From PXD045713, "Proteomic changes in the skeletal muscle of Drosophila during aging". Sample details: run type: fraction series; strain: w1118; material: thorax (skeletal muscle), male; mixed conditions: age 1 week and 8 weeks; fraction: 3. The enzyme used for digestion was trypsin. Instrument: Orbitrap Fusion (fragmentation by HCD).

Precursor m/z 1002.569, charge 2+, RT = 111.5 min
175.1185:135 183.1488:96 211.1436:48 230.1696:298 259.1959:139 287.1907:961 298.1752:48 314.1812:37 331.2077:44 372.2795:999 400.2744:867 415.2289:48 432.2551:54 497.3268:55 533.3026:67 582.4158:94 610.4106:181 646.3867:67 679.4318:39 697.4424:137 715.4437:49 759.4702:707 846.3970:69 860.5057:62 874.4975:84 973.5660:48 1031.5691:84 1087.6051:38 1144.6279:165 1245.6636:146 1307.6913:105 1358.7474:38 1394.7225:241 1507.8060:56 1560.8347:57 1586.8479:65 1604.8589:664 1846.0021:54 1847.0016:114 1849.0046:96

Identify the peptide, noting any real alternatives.
1. (tmt)-GIPISYGNVDLLTTGVR (0.99)

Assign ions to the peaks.
y1: 175.1185
int IP-28: 183.1488
int IP: 211.1436
whole tag: 230.1696
a1: 259.1959
b1: 287.1907
int PIS: 298.1752
y3-17: 314.1812
y3: 331.2077
a2: 372.2795
b2: 400.2744
y4-17: 415.2289
y4: 432.2551
b3: 497.3268
y5: 533.3026
a4: 582.4158
b4: 610.4106
y6: 646.3867
b5-18: 679.4318
b5: 697.4424
y7: 759.4702
b6: 860.5057
y8: 874.4975
y9: 973.5660
b8: 1031.5691
y10: 1087.6051
y11: 1144.6279
b10: 1245.6636
y12: 1307.6913
b11: 1358.7474
y13: 1394.7225
y14: 1507.8060
y15-18: 1586.8479
y15: 1604.8589

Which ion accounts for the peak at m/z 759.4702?
The signal at m/z 759.4702 corresponds to y7, namely the last 7 residues (LLTTGVR), charge 1+.

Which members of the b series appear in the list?
b1, b2, b3, b4, b5, b6, b8, b10 and b11.

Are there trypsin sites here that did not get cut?
Zero.

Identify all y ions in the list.
y1, y3, y4, y5, y6, y7, y8, y9, y10, y11, y12, y13, y14 and y15.